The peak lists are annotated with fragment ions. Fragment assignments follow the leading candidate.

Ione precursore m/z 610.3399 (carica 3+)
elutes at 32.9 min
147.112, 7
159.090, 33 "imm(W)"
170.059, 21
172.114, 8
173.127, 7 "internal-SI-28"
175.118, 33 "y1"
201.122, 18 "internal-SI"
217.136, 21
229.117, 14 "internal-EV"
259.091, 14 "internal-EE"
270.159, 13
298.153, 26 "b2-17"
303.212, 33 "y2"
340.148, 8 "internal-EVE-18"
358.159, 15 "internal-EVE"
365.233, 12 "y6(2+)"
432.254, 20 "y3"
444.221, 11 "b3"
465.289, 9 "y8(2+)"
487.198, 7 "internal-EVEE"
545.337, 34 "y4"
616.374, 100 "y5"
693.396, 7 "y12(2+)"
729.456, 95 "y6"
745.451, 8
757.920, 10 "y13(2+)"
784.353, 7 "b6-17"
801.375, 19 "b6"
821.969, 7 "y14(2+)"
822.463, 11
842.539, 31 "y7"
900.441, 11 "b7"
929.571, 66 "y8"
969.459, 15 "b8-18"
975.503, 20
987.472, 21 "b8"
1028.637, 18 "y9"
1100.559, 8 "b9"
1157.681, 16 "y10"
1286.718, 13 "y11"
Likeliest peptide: WKEVEEVSILALEKR (0.99)
Modified residues: none; Formula: C83H137N21O25; Calculated mass: 1828.0094 Da; Protein: DUF3050 domain-containing protein (Fjoh_1289, A5FKE4); Location: 228-242; Protein's organism: Flavobacterium johnsoniae; Order taken from the database: none

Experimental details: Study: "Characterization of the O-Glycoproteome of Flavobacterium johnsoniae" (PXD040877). The material is from Flavobacterium johnsoniae UW101. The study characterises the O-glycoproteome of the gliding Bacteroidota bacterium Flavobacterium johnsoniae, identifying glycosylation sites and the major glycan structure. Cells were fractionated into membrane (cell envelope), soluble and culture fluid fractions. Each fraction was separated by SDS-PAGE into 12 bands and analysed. Sample details: strain: UW101; material: soluble fraction; extract: SDS-PAGE gel bands, trypsin digest. Digestion: trypsin. Run on Orbitrap Fusion Lumos.